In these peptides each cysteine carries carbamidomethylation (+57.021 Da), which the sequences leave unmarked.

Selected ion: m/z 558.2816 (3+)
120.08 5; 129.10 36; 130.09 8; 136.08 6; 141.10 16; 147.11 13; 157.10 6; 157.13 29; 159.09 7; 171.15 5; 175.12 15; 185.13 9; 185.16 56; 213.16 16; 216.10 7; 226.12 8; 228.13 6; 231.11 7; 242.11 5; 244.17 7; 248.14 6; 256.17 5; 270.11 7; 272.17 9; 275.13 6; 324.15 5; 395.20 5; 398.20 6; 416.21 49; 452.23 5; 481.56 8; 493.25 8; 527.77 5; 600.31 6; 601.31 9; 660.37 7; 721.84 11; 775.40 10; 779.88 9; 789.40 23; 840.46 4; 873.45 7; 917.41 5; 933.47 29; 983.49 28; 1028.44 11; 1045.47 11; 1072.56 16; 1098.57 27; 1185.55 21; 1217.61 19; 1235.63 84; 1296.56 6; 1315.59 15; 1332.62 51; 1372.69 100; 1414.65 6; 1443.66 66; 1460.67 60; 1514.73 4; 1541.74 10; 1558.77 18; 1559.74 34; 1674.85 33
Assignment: IVQFSDGREPQPGDK, probability 0.99
Monoisotopic mass: 1671.8216 Da
Intensity explained: 44%
Cleavages seen: 7 of 14
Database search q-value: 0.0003
Source protein: ethanolamine-phosphate cytidylyltransferase (NEMVEDRAFT_v1g175500, A7SY83)
Protein's organism: Nematostella vectensis
Order not shown by the fragments: S5-D6, G7-Q11, P12-D14
Peak assignments: 120.08 F immonium | 129.10 y1-H2O | 130.09 y1-NH3 | 147.11 y1 | 185.16 a2 | 213.16 b2 | 270.11 internal-PGD | 398.20 y4-H2O | 416.21 y4 | 721.84 y13-H2O^2+ | 983.49 y9 | 1185.55 y11 | 1315.59 y12-NH3 | 1332.62 y12 | 1443.66 y13-NH3 | 1460.67 y13 | 1541.74 y14-H2O | 1559.74 y14

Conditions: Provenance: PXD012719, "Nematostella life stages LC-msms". The sample analysed here came from Nematostella vectensis. Proteolytic enzyme: trypsin. Instrument = Q Exactive. Where isotope peaks gave a fragment's charge, it was converted to its singly charged m/z.